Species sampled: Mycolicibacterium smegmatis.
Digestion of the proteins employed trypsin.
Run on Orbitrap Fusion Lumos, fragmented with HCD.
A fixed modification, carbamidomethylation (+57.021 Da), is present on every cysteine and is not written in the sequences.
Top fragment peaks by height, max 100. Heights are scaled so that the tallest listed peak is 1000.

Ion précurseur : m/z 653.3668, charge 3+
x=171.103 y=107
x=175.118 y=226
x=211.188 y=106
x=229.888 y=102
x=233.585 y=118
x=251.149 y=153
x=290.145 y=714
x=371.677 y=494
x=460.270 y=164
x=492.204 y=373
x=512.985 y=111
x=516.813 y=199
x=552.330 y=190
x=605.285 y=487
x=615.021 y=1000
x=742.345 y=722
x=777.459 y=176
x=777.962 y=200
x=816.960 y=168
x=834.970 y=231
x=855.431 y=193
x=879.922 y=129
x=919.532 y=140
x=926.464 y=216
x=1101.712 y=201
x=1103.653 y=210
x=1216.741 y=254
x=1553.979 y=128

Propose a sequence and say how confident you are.
DPILRVPQLAIHLSDDR [99%]

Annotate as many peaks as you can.
ion	m/z
y1	175.118
IH internal	251.149
y2	290.145
y6^2	371.677
b8^2	460.270
y4	492.204
b9^2	516.813
b10^2	552.330
y5	605.285
y16^3	615.021
y6	742.345
b14^2	777.459
b14^2+i	777.962
y14^2	816.960
b15^2	834.970
y7	855.431
b8	919.532
y8	926.464
b10	1103.653
b11	1216.741